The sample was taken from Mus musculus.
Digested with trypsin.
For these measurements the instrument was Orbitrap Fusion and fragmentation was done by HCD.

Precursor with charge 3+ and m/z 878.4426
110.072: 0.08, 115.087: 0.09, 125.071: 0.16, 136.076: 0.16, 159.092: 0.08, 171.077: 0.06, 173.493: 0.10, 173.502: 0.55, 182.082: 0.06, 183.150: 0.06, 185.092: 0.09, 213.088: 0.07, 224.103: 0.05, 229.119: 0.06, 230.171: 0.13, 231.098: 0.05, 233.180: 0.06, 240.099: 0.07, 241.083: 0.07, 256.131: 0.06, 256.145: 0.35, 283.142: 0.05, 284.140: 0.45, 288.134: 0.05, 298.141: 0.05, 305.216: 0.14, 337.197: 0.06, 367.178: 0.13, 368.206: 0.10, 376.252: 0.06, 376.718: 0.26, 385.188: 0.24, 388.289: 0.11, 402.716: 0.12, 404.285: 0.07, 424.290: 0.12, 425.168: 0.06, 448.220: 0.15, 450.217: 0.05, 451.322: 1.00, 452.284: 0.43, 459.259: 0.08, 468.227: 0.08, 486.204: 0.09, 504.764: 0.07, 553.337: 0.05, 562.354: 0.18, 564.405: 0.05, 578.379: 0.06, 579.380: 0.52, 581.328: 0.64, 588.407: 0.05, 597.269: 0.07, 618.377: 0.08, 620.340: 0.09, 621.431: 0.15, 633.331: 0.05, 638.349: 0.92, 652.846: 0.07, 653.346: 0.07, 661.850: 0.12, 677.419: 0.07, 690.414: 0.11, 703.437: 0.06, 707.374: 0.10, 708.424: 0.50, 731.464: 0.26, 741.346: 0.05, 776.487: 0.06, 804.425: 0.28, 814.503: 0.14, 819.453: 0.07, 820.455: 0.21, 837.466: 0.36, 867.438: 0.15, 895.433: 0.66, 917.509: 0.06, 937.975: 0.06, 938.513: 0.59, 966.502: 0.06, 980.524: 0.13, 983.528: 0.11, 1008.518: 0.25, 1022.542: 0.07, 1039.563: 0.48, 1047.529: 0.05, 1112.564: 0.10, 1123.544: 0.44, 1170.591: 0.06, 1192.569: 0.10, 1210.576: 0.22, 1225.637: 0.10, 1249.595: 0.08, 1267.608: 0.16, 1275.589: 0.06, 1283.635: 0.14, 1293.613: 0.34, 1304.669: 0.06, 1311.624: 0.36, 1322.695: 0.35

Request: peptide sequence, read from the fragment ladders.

The uncharged mass of the precursor at m/z 878.4426 (3+) is 2632.306 Da.

y ions read from the C-terminal end; the starting point is water plus a proton (19.018):
y1 451.322: +432.304 = K(+304.21)
y2 579.380: +128.058 = Q
y3 708.424: +129.044 = E
y4 837.466: +129.042 = E
y5 938.513: +101.047 = T
y6 1039.563: +101.050 = T
y7 1225.637: +186.074 = W
y8 1322.695: +97.058 = P
Remainder from the last y ion to MH+: 1310.62 = an open gap

We read the b series from the N-terminus, starting from a proton (1.007):
b1 452.284: +451.277 = F with the terminal +304.21
b2 581.328: +129.044 = E
b3 638.349: +57.021 = G
b5 895.433: +257.084 = possibly C(+57.02) + P, or E + Q (order not shown)
b6 1008.518: +113.085 = L/I
b7 1123.544: +115.026 = D
b8 1210.576: +87.032 = S
b9 1311.624: +101.048 = T

The steps fix (tmtpro)-FEG<gap 257.084>LDSTPWTTEEQK(tmtpro), where a mass stands for residues that they leave open. Each L may be isoleucine.

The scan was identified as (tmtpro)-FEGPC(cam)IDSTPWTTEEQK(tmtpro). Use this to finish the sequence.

257.084 Da is PC(cam), whose residues add up to 257.083.
Peptide mass: 2632.298 Da (calculated).

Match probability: 99%
Annotated peaks:
451.322 → y1
638.349 → b3
895.433 → b5
581.328 → b2
938.513 → y5
579.380 → y2
708.424 → y3
1039.563 → y6
284.140 → PW internal
1123.544 → b7
452.284 → b1
837.466 → y4
1311.624 → b9
1322.695 → y8
256.145 → PW-CO internal
1293.613 → b9-H2O
1008.518 → b6
385.188 → TPW internal
1210.576 → b8
562.354 → y2-NH3
867.438 → a5
305.216 → whole tag
1283.635 → a9
980.524 → a6
367.178 → TPW-H2O internal
661.850 → y8++
424.290 → a1
690.414 → y3-H2O
1192.569 → b8-H2O
1225.637 → y7
620.340 → b3-H2O
486.204 → PC(cam)ID internal
159.092 → W immonium
819.453 → y4-H2O
1022.542 → y6-NH3
213.088 → TE-H2O internal
653.346 → y8-H2O++ isotope
652.846 → y8-H2O++
229.119 → ID internal
288.134 → WT internal
231.098 → TE internal
553.337 → a2